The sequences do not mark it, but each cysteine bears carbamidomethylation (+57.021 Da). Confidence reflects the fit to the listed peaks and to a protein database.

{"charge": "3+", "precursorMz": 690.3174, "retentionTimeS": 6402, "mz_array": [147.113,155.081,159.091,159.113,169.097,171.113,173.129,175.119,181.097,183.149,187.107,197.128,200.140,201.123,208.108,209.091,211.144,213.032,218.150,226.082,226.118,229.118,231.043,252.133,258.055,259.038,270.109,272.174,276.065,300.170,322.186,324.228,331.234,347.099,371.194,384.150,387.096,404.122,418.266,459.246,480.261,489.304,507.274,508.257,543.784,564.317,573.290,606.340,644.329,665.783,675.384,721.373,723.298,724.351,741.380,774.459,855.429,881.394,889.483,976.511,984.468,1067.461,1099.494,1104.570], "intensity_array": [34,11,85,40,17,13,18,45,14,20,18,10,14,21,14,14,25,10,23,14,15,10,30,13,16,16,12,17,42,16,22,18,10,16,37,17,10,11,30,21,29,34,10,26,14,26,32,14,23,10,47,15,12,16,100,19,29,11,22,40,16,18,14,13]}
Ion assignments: 175.119 y1 +R, 322.186 y2 +F, 459.246 y3 +H, 573.290 y4 +N, 644.329 y5 +A, 741.380 y6 +P, 371.194 y6 2+, 855.429 y7 +N, 984.468 y8 +E, 1099.494 y9 +D, 665.783 y11 2+ +CA, 723.298 y12 2+ +D, 226.118 b2 +QP, 724.351 y6-NH3, 208.108 b2-H2O, 209.091 b2-NH3, 507.274 b4-H2O, 508.257 b4-NH3, 606.340 b5-H2O, 721.373 b6-H2O, 881.394 b7-H2O, 1067.461 b9-H2O, 169.097 int(PA), 183.149 int(PL-CO), 211.144 int(PL), 272.174 int(LW-CO), 276.065 int(DC), 300.170 int(LW), 347.099 int(DCA), 159.091 imm. W
Suggested sequence: QPLWVDCADENPANHFR
Match confidence: confident, 99%
Elemental formula: C90H129N27O28S
Precursor mass error: +4.0 ppm
Explained intensity: 53%
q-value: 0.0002
Measured neutral mass: 2067.930 Da
Residues whose order the peaks leave open: Q1-P2, L3-V5, C7-A8

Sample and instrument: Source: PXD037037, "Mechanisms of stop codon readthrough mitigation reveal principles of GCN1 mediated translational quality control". Species listed for the study: Caenorhabditis elegans and Homo sapiens. Cleaved with trypsin. Data were collected with HCD fragmentation on Q Exactive HF.